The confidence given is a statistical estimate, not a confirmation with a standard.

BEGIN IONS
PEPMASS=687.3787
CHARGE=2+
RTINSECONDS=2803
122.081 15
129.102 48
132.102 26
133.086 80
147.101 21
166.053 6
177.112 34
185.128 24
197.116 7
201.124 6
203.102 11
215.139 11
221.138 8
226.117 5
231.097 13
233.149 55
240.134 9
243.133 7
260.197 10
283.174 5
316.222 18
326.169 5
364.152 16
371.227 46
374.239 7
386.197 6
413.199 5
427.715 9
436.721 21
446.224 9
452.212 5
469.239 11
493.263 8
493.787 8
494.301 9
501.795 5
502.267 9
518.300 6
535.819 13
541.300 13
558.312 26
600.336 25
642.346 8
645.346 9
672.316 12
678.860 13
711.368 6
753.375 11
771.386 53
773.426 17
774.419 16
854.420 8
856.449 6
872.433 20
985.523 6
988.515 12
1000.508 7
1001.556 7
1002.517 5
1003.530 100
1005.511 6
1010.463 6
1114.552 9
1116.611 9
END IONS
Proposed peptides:
  KEFIQQPENKL (highly likely, 85%)
  KEIFQQPENKL (less likely, 5%)
The order of two neighbouring residues is in doubt.
Formula: C62H100N16O19 | Monoisotopic mass: 1372.7351 Da | Error: +5.7 ppm | Share of listed intensity explained: 14% | Cleavages seen: 6 of 10 | Source protein: Serine/threonine-protein kinase SMG1 (SMG1, Q96Q15)
Assignments, taking the likeliest candidate:
132.102,y(1)+
260.197,y(2)+
374.239,y(3)+
600.336,y(5)+
856.449,y(7)+
1116.611,y(9)+
518.300,b(4)+
774.419,b(6)+
1000.508,b(8)+
1114.552,b(9)+
711.368,y(6)-NH3+
240.134,b(2)-H2O+
678.860,prec-NH3++

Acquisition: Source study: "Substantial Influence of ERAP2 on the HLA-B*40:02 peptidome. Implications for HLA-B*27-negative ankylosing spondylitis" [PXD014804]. Species sampled: Homo sapiens. Recorded for this sample: strain: HMy2.C1R transfected with HLA-B*40:02; material: B lymphoblastoid cells; extract: HLA class I-bound peptides (W6/32 immunoaffinity, acid elution). These peptides were analyzed without prior protease digestion. How were the spectra acquired? On Q Exactive, using HCD.